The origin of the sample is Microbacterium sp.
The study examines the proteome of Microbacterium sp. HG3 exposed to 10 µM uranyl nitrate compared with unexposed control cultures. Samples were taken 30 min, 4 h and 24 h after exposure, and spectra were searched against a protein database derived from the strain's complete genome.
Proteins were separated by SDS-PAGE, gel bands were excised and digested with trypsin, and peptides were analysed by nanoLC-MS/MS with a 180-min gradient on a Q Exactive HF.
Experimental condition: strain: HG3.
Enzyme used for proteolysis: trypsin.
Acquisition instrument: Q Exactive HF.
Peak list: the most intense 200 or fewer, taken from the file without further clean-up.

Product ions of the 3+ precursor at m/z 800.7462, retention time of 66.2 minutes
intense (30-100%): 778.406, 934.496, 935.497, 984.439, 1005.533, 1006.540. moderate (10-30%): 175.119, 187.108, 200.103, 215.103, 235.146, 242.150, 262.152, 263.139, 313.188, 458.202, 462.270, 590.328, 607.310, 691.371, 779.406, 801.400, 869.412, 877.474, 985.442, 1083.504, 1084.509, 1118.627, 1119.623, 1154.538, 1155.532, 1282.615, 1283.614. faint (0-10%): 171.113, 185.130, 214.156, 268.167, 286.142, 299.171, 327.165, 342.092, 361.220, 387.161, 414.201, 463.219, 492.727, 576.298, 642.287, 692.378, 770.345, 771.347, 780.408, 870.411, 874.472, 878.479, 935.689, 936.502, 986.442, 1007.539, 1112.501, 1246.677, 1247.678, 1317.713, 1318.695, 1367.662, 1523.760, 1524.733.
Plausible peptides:
1. DDRAPSQVDVAQLAGVSTQTVSR	0.99
Theoretical neutral mass: 2399.2041 Da
Intensity explained: 90%
Backbone bonds with an ion: 19 of 22
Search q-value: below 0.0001
Protein: LacI family DNA-binding transcriptional regulator (NMQ05_02065, A0ACD4B7T4)
Location: 8-30
Residues the ladder does not order: D1-R3, P5-S6
Labelled peaks: 175.12 (y1), 262.15 (y2), 361.22 (y3), 462.27 (y4), 590.33 (y5), 691.37 (y6), 778.41 (y7), 877.47 (y8), 934.50 (y9), 1005.53 (y10), 1118.63 (y11), 1246.68 (y12), 1317.71 (y13), 387.16 (b3), 458.20 (b4), 642.29 (b6), 770.35 (b7), 869.41 (b8), 984.44 (b9), 492.73 (b9++), 1083.50 (b10), 1154.54 (b11), 1282.62 (b12), 1523.76 (b15), 171.11 (internal VA), 185.13 (internal LA), 187.11 (internal VS), 200.10 (internal AQ), 214.16 (internal QL-CO), 215.10 (internal VD), 242.15 (internal QL), 286.14 (internal DVA), 299.17 (internal VAQ), 313.19 (internal AQL), 414.20 (internal DVAQ), 692.38 (y6 isotope), 771.35 (b7 isotope), 779.41 (y7 isotope), 780.41 (y7 2nd isotope), 870.41 (b8 isotope), 878.48 (y8 isotope), 935.50 (y9 isotope), 936.50 (y9 2nd isotope), 985.44 (b9 isotope), 986.44 (b9 2nd isotope), 1006.54 (y10 isotope), 1007.54 (y10 2nd isotope), 1084.51 (b10 isotope), 1119.62 (y11 isotope), 1155.53 (b11 isotope), 1247.68 (y12 isotope), 1283.61 (b12 isotope)